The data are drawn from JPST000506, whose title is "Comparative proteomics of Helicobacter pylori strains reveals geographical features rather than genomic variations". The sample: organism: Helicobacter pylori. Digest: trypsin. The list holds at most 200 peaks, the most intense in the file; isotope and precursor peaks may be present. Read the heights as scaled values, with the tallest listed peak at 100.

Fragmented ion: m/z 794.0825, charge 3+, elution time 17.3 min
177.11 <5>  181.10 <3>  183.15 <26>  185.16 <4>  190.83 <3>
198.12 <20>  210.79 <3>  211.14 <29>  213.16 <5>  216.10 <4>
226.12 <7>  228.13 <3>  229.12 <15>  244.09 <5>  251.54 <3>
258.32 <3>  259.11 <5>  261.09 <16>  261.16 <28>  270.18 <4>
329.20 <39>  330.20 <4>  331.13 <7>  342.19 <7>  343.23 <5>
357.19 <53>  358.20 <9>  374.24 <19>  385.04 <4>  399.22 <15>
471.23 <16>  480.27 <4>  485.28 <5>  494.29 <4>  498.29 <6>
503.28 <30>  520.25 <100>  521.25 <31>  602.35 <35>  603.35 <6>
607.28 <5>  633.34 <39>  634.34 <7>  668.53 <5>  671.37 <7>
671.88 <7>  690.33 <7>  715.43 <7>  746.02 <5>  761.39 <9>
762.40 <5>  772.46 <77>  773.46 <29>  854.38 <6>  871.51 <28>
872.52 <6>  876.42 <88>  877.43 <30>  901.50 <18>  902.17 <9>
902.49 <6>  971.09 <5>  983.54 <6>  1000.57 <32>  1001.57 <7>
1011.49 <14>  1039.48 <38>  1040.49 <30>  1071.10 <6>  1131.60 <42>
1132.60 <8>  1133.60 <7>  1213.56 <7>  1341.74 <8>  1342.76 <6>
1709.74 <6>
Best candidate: (cam)-IWYLQDYPLMEVGIVELNK 0.75
Observed mass: 2379.226 Da
Peak annotations:
183.15,internal PL-CO
185.16,internal IV-CO
211.14,internal PL
213.16,internal IV
216.10,internal QD-CO
228.13,internal LN
229.12,internal EV
244.09,internal QD
261.09,internal ME
261.16,y2
270.18,internal VGI
329.20,a2
330.20,a2 isotope
357.19,b2
358.20,b2 isotope
374.24,y3
399.22,internal EVGI
471.23,internal PLME
485.28,y4-H2O
503.28,y4
520.25,b3
521.25,b3 isotope
602.35,y5
603.35,y5 isotope
633.34,b4
634.34,b4 isotope
671.37,y12 2+
671.88,y12 2+ isotope
715.43,y6
761.39,b5
762.40,b5 isotope
772.46,y7
773.46,y7 isotope
871.51,y8
872.52,y8 isotope
876.42,b6
877.43,b6 isotope
983.54,y9-NH3
1000.57,y9
1001.57,y9 isotope
1011.49,a7
1039.48,b7
1040.49,b7 isotope
1131.60,y10
1132.60,y10 isotope
1133.60,y10 2nd isotope
1341.74,y12